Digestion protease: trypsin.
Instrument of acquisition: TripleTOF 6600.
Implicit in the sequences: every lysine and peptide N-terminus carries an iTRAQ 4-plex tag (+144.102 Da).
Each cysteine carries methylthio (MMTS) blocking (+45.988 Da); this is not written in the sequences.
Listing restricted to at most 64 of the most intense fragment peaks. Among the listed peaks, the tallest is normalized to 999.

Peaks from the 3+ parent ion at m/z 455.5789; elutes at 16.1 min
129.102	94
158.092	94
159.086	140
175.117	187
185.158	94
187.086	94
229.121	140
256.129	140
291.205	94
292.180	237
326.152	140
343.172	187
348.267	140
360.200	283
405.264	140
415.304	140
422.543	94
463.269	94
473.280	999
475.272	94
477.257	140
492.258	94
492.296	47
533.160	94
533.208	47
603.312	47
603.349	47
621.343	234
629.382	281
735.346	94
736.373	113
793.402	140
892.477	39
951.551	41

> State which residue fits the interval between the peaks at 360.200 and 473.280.
Peak-to-peak difference 113.080; matches leucine or isoleucine (L/I), residue mass 113.084.

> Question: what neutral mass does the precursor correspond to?
1363.715 Da. Working: subtract the proton mass 1.00728 from the m/z, then multiply by 3.

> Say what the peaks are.
175.117 is y(1), 360.200 is y(3), 473.280 is y(4), 629.382 is y(6), 292.180 is b(1), 405.264 is b(2), 492.296 is b(3), 621.343 is b(4), 736.373 is b(5), 793.402 is b(6), 892.477 is b(7), 158.092 is y(1)-NH3, 229.121 is y(2)-NH3, 343.172 is y(3)-NH3, 603.312 is b(4)-H2O

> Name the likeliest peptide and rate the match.
FISEDGVINAR
Estimated confidence: 99%

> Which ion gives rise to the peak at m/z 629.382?
m/z 629.382 is assigned as y(6), that is, the last 6 residues (GVINAR), charge 1+.